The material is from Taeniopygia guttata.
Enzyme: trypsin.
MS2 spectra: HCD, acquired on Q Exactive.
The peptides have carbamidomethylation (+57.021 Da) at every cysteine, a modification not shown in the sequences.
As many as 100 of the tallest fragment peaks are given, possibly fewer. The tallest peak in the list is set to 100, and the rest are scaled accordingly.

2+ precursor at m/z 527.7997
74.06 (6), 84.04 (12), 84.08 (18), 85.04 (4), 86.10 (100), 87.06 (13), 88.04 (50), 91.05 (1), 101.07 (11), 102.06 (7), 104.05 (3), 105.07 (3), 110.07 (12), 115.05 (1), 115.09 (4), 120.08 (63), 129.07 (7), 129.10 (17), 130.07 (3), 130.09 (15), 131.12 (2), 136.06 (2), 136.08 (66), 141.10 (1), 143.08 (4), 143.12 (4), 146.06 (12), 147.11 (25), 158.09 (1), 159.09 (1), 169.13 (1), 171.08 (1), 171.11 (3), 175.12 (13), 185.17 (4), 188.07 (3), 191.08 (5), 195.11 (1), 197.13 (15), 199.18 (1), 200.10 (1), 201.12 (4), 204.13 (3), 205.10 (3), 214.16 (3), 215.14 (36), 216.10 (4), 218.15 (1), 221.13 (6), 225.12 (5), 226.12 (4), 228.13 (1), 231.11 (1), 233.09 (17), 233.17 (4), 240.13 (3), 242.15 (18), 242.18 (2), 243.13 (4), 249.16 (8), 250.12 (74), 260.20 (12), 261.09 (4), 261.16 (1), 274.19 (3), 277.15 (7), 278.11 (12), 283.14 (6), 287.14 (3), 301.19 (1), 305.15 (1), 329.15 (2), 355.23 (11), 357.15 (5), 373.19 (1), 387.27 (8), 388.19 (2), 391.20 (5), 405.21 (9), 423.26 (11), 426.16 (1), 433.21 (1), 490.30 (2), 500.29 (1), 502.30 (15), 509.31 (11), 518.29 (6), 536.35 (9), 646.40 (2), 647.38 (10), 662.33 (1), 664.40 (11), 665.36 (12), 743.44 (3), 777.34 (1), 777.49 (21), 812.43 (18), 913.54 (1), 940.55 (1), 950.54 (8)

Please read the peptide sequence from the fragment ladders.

Precursor m/z = 527.7997, charge = 2+, neutral mass = 1053.585 Da.

We read the y series from the C-terminus, starting from water plus a proton (19.018):
y1 147.11: +128.09 = K
y2 260.20: +113.09 = L/I
y3 423.26: +163.06 = Y
y4 536.35: +113.09 = L/I
y5 664.40: +128.05 = Q
y6 777.49: +113.09 = L/I
y7 940.55: +163.06 = Y
End of the y ladder to MH+: 114.04 = N

The b series goes from the N-terminus, and its starting value is a proton (1.007):
b2 278.11: +277.10 = possibly N + Y (order not shown)
b3 391.20: +113.09 = L/I

Spectrum assigned to NYLQLYLK (calc. 1053.586 Da). The ladders do not distinguish L from I.

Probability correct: 99%
Peaks accounted for: L/I immonium at 86.10 | a2+ at 250.12 | Y immonium at 136.08 | y1+ at 147.11 | y6+ at 777.49 | K-NH3 immonium at 84.08 | int. LQ at 242.15 | y1-H2O+ at 129.10 | y1-NH3+ at 130.09 | a1+ at 87.06 | b2+ at 278.11 | Q-NH3 immonium at 84.04 | y2+ at 260.20 | Q immonium at 101.07 | y5+ at 664.40 | int. LQL at 355.23 | y3+ at 423.26 | y5-NH3+ at 647.38 | y4+ at 536.35 | int. YLQ at 405.21 | int. YL-CO at 249.16 | int. YL at 277.15 | int. YLQL at 518.29 | b3+ at 391.20 | b2-NH3+ at 261.09 | int. LQ-CO at 214.16 | b3-H2O+ at 373.19 | y7+ at 940.55